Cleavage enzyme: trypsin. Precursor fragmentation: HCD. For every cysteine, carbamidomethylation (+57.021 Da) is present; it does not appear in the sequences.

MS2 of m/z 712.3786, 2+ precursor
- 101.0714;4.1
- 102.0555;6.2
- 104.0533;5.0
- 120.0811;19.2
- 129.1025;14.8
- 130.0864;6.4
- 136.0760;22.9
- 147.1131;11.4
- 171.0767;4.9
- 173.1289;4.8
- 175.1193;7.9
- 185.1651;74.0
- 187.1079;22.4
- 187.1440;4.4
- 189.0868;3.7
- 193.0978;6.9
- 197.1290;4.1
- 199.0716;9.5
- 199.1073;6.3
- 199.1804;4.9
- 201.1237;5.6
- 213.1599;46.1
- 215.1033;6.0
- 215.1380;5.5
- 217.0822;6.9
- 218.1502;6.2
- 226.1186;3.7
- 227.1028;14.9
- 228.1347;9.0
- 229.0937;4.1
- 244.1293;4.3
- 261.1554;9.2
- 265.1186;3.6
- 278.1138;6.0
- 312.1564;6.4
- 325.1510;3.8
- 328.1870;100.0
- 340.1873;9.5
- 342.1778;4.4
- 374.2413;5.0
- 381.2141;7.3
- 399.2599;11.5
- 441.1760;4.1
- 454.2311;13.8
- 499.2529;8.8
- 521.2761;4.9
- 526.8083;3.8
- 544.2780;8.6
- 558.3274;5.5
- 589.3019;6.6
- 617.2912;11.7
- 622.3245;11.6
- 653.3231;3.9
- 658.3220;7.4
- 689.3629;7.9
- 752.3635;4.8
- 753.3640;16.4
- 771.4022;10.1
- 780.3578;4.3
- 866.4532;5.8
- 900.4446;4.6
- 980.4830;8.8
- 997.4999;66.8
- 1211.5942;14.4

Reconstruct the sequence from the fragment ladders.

Since the precursor at m/z 712.3786 has charge 2+, its neutral mass is 1422.743 Da.

y ions, from the C-terminus, starting at water plus a proton (19.018):
y1 147.1131: +128.0953 = K
y2 218.1502: +71.0371 = A
y3 381.2141: +163.0639 = Y
y4 544.2780: +163.0639 = Y
y5 658.3220: +114.0440 = N
y6 771.4022: +113.0802 = L/I
y7 900.4446: +129.0424 = E
y8 997.4999: +97.0553 = P
y10 1211.5942: +214.0943 = a gap consistent with D + V
From the last y ion up to MH+: 212.16 = a gap consistent with L/I + V

For the b series, read from the N-terminus and start from a proton (1.007):
b2 213.1599: +212.1526 = a gap consistent with L/I + V
b3 328.1870: +115.0271 = D

Across the two ladders, b 328.1870 to the complement of y 997.4999: 99.07 = V

That gives [212.1526 Da]DVPELNYYAK; these steps do not settle the rest. L stands for leucine or isoleucine, which have the same mass.

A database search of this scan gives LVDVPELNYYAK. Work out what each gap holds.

212.1526 = LV (calculated 212.152)
The whole peptide comes to 1422.739 Da, against 1422.743 measured.

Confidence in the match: near certain
Peak annotations: 102.0555 imm. E | 129.1025 y1-H2O | 130.0864 y1-NH3 | 136.0760 imm. Y | 147.1131 y1 | 185.1651 a2 | 187.1079 int VD-CO | 197.1290 int VP | 199.1073 int PE-CO | 201.1237 y2-NH3 | 213.1599 b2 | 215.1033 int VD | 218.1502 y2 | 227.1028 int PE | 228.1347 int LN | 278.1138 int NY | 312.1564 int DVP | 328.1870 b3 | 340.1873 int PEL | 381.2141 y3 | 441.1760 int NYY | 454.2311 int PELN | 499.2529 y8++ | 544.2780 y4 | 617.2912 int PELNY | 658.3220 y5 | 771.4022 y6 | 780.3578 int PELNYY | 900.4446 y7 | 997.4999 y8 | 1211.5942 y10
Further peaks fit a co-eluting peptide: ESLNNLMTM[Oxidation]LNK, 2+, precursor 712.35. Ions: 217.0822 b2 | 261.1554 y2 | 374.2413 y3 | 521.2761 y4 | 622.3245 y5 | 753.3640 y6 | 866.4532 y7